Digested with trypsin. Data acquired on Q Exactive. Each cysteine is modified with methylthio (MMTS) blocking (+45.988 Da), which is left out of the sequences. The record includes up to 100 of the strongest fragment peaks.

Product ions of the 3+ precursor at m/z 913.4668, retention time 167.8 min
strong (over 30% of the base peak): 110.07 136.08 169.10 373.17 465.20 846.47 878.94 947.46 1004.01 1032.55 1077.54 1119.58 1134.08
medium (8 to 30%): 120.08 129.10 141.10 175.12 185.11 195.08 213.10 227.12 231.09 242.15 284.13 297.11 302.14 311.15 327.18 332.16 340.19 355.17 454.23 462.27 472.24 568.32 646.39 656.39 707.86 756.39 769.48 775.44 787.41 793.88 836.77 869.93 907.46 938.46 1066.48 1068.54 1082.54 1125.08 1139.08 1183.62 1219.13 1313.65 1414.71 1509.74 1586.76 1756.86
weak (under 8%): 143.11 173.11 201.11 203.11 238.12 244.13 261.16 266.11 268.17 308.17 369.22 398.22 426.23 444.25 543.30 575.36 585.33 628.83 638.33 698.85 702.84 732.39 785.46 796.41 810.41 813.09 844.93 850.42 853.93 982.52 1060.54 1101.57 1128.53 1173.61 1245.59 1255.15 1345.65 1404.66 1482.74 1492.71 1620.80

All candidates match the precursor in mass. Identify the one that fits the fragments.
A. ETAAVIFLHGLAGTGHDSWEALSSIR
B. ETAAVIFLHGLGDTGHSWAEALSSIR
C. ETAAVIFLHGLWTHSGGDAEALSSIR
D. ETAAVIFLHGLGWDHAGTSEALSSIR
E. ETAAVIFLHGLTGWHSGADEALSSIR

ETAAVIFLHGLGDTGHSWAEALSSIR, option B. The b and y ion matches total 24 for A, 34 for B, 25 for C, 24 for D and 24 for E.

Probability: 0.99
Marked peaks: y1 = 175.12; y4 = 462.27; y5 = 575.36; y6 = 646.39; y7 = 775.44; y8 = 846.47; y9 = 1032.55; y10 = 1119.58; y11^2+ = 628.83; y12 = 1313.65; y13 = 1414.71; y13^2+ = 707.86; y15 = 1586.76; y15^2+ = 793.88; y16^2+ = 850.42; y17 = 1756.86; y17^2+ = 878.94; y18^2+ = 947.46; y19^2+ = 1004.01; y20^2+ = 1077.54; y21^2+ = 1134.08; y22^2+ = 1183.62; y23^2+ = 1219.13; y23^3+ = 813.09; y24^3+ = 836.77; b2 = 231.09; b3 = 302.14; b4 = 373.17; b5 = 472.24; b6 = 585.33; b7 = 732.39; b15 = 1482.74; b16^2+ = 810.41; b17^2+ = 853.93; b21^2+ = 1082.54; b22^2+ = 1139.08; y10-18 = 1101.57; y13-18^2+ = 698.85; y17-18^2+ = 869.93; y18-18^2+ = 938.46; y20-18^2+ = 1068.54; y21-18^2+ = 1125.08; b5-18 = 454.23; b17-18^2+ = 844.93; a5 = 444.25; prec-18^3+ = 907.46; int TAA = 244.13; int IF = 261.16; int LHG = 308.17; int FLH = 398.22; imm(H) = 110.07; imm(F) = 120.08